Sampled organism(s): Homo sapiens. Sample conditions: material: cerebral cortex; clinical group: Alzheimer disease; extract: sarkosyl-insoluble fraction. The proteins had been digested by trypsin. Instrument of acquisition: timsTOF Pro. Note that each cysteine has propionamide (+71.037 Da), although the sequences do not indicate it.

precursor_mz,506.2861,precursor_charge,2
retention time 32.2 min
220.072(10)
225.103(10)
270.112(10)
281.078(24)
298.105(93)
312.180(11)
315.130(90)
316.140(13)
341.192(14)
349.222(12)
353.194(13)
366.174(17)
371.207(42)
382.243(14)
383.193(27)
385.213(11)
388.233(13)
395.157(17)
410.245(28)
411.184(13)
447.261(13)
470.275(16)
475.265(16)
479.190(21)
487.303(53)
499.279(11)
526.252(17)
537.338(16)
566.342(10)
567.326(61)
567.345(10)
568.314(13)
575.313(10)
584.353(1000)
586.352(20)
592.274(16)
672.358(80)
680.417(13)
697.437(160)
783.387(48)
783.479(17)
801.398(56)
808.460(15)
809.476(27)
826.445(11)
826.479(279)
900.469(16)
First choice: GQEIPVNVR - 99%
PTMs: none
Formula: C43H74N14O14
Theoretical neutral mass: 1010.5509 Da
Precursor mass error: +6.7 ppm
Share of listed intensity explained: 73%
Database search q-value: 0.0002
From protein: Cytosolic non-specific dipeptidase (CNDP2, Q96KP4)
Location: 151-159
Protein's organism: Homo sapiens
Peptide ends: one end was not made by the enzyme
Peaks accounted for:
  298.105 b3-NH3
  315.130 b3
  349.222 y6(2+)
  371.207 y3-NH3
  388.233 y3
  411.184 b4-NH3
  470.275 y4-NH3
  487.303 y4
  567.326 y5-NH3
  584.353 y5
  697.437 y6
  826.479 y7